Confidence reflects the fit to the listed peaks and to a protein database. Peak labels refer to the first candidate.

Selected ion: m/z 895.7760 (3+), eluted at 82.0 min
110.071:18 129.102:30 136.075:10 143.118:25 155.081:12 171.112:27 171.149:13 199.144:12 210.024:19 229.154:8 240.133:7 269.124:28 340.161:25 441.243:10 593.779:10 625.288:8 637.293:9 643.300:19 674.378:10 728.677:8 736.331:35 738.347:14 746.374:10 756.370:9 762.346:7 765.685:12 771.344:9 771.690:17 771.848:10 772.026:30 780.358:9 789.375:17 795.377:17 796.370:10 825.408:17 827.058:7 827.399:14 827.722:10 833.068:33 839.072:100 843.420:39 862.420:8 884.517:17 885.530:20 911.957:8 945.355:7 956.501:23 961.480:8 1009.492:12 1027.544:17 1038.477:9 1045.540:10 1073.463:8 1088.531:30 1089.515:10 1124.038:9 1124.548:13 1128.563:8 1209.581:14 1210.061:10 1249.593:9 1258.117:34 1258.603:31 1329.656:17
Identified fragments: 839.072 -> y25^3, 843.420 -> y8, 1258.117 -> y25^2, 1088.531 -> y21^2, 269.124 -> int(PGN), 171.112 -> b2, 143.118 -> a2, 340.161 -> int(APGN), 956.501 -> y9, 643.300 -> y6, 110.071 -> imm. H, 1329.656 -> y13, 1027.544 -> y10, 825.408 -> y8-18, 1209.581 -> y24^2, 1124.548 -> y22^2+i, 1009.492 -> y19^2, 441.243 -> y4, 1249.593 -> y25-17^2, 1124.038 -> y22^2, 625.288 -> y6-18
ID: VAPGNAGTAC(cam)SEKISNTAISISDHTAL
Estimated probability: 90%
Could also be: -
PTMs: carbamidomethylation on C10 | Elemental formula: C111H185N33O42S | Theoretical neutral mass: 2684.3076 Da | Order not fixed by the main ion series: V1-A2, G4-N5, G7-T8, A9-I14, S15-T17, S20-I21, S22-D23, H24-L27

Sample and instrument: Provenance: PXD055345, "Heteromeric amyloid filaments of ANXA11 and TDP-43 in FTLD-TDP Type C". This sample is of Homo sapiens origin. Conditions of this sample: material: prefrontal cortex, sarkosyl-insoluble filament extract; clinical group: FTLD-TDP type C; extract: sarkosyl-insoluble, chymotrypsin digest; fraction: 4. The proteins were cleaved with chymotrypsin. The fragmentation method was HCD, and the measurements were made on Q Exactive Plus.